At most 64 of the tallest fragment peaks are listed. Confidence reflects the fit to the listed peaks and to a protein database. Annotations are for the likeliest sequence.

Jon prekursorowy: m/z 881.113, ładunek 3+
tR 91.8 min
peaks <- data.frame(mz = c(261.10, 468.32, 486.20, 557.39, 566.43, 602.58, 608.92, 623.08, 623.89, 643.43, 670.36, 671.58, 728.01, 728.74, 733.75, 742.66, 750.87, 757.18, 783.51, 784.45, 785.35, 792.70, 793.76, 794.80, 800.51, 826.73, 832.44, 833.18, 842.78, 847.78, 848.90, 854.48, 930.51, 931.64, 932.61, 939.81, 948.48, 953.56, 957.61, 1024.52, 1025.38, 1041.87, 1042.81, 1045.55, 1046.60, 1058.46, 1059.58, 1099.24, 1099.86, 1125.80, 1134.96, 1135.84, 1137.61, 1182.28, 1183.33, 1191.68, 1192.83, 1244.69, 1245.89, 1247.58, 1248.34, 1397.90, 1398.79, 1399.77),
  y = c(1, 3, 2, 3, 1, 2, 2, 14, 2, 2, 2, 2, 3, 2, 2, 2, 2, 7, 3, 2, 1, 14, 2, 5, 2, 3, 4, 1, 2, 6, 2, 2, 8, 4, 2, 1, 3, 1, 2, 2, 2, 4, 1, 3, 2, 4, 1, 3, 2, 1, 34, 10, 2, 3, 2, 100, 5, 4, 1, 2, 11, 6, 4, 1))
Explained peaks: y9 = 930.51, y10 +Q = 1058.46, y13 +PLE = 1397.90, b12 = 1244.69, b12^2+ = 623.08, b14^2+ +PL = 728.01, b15^2+ +E = 792.70, b18^2+ +QPS = 948.48, b20^2+ +GE = 1041.87, b21^2+ +D = 1099.24, b22^2+ +A = 1134.96, b15-H2O^2+ = 783.51, b23-H2O^2+ = 1182.28, y9 M+1 = 931.64, y10 M+1 = 1059.58, b12 M+1 = 1245.89, y13 M+1 = 1398.79
Peptide: KAPSMGAKSLC[+57.0215]IPLEQPSGEDAIIE
Confidence: high, 99%
Could also be: none
Modifications: carbamidomethylation on C11
Chemical formula: C113H189N29O39S2
Calculated monoisotopic mass: 2640.3139 Da
Matched intensity: 34%
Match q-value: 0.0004
Source protein: Putative proline--tRNA ligase C19C7.06 (prs1, O60155)
Position in protein: 670-694
Organism: Schizosaccharomyces pombe
Observed mass: 2640.317 Da
Residues whose order the peaks leave open: K1-I12, P13-L14, P17-S18, G19-E20, I23-E25

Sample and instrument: Sample organism: Schizosaccharomyces pombe OY26. The sample: strain: oy26; material: whole cell lysate; extract: in-gel digest with GluC. Digestion enzyme: Glu-C. Instrument = LTQ Orbitrap Elite; fragmentation = CID. Expect fragment mass errors of up to 0.5 m/z.